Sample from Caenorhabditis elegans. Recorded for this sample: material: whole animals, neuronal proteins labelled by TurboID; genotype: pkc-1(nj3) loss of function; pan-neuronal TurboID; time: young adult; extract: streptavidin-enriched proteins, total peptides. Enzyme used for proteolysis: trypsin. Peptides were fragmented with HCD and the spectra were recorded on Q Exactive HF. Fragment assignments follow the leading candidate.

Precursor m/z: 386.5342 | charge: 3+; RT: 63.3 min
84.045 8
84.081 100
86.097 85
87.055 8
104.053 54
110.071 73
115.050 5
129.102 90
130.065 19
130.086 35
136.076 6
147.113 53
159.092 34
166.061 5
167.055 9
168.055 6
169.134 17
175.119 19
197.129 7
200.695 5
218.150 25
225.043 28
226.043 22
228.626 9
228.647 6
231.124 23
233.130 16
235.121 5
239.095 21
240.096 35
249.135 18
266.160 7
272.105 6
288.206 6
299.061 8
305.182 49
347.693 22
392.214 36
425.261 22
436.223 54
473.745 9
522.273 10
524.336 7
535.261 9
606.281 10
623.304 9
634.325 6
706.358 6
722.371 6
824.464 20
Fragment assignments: 84.08 [imm K-NH3], 104.05 [imm M], 110.07 [imm H], 129.10 [y1-H2O+], 130.09 [y1-NH3+], 147.11 [y1+], 159.09 [imm W], 218.15 [y2+], 249.14 [b2-NH3+], 266.16 [b2+], 305.18 [y3+], 436.22 [y4+], 606.28 [b6-NH3+], 623.30 [b6+], 706.36 [y8+], 722.37 [b7+]
Proposed peptide: KHWGGGVMSAK, 0.99
Precursor mass error: -0.3 ppm
Share of listed intensity explained: 54%
Bonds covered: 7 of 10
Source protein: Large ribosomal subunit protein eL8 (rpl-7A, Q966C6)
Location: 236-246
Order not fixed by the main ion series: K1-H2